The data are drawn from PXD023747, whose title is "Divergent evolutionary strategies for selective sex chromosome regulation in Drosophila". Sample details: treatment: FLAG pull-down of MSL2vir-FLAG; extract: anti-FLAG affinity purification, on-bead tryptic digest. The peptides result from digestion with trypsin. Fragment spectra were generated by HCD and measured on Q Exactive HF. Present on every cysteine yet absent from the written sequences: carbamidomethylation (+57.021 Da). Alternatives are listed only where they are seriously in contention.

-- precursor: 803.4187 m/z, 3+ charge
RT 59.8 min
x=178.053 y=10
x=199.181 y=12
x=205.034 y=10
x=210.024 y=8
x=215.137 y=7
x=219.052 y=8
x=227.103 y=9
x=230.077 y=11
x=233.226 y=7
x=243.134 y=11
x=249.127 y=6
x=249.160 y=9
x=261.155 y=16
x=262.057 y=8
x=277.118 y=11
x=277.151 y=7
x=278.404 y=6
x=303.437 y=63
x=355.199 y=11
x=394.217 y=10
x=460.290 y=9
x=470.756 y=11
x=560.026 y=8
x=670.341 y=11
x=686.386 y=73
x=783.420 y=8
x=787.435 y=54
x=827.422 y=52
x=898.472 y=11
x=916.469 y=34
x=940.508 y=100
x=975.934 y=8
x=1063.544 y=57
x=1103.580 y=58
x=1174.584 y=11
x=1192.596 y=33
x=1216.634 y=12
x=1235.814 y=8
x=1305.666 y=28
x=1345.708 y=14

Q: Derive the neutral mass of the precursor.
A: Taking the proton mass 1.00728 off the m/z and then multiplying by 3 gives 2407.234 Da.

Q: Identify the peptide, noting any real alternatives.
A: KLEQVDNLYLEFETPEKANK
Probability: 99%

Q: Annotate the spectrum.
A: y2 261.155 | y4 460.290 | y6 686.386 | y7 787.435 | y7++ 394.217 | y8 916.469 | y9 1063.544 | y10 1192.596 | y11 1305.666 | b7 827.422 | b8 940.508 | b8++ 470.756 | b9 1103.580 | b10 1216.634 | b11 1345.708 | y8-H2O 898.472 | y10-H2O 1174.584 | int(LE-CO) 215.137 | int(PE) 227.103 | int(DN) 230.077 | int(LE) 243.134 | int(EF) 277.118 | int(PEK) 355.199

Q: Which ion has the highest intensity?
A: Assignment for m/z 940.508: b8, i.e. the first 8 residues (KLEQVDNL), charge 1+.

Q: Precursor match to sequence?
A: Calculated m/z 803.4163 implies an error of +3.0 ppm.